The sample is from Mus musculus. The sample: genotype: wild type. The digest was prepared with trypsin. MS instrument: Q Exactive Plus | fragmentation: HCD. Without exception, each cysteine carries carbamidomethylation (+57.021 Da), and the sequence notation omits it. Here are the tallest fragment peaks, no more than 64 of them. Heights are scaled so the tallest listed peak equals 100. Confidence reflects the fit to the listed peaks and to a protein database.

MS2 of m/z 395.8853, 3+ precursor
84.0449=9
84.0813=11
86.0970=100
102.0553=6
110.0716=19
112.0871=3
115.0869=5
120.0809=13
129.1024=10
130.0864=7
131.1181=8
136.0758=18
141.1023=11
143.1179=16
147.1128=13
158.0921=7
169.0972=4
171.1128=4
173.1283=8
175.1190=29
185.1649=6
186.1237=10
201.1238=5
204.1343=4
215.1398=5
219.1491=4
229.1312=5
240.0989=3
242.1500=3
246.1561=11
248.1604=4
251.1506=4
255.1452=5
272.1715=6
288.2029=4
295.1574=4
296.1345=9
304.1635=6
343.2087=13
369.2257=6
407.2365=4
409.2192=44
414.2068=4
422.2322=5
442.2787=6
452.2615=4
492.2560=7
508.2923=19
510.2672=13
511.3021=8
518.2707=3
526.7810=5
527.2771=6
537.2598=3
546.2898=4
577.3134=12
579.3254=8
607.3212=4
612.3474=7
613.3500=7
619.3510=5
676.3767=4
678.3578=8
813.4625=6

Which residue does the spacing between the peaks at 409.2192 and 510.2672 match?
Gap 101.0480: threonine (T), residue mass 101.0477.

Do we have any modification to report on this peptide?
None.

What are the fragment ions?
y1 = 175.1190 | y2 = 246.1561 | y4 = 508.2923 | y5 = 579.3254 | y6 = 676.3767 | b3 = 296.1345 | b4 = 409.2192 | b5 = 510.2672 | b6 = 607.3212 | b6++ = 304.1635 | b7 = 678.3578 | y1-NH3 = 158.0921 | y2-NH3 = 229.1312 | b5-H2O = 492.2560 | b6-H2O++ = 295.1574 | int PA-CO = 141.1023 | int AV-CO = 143.1179 | int PA = 169.0972 | int AV = 171.1128 | int LT = 215.1398 | int HL = 251.1506 | immonium L/I = 86.0970 | immonium H = 110.0716 | immonium R-NH3 = 112.0871 | immonium Y = 136.0758

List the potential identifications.
ASHLTPAVYAR
Confidence in the match: confident, 99%
Other candidates: none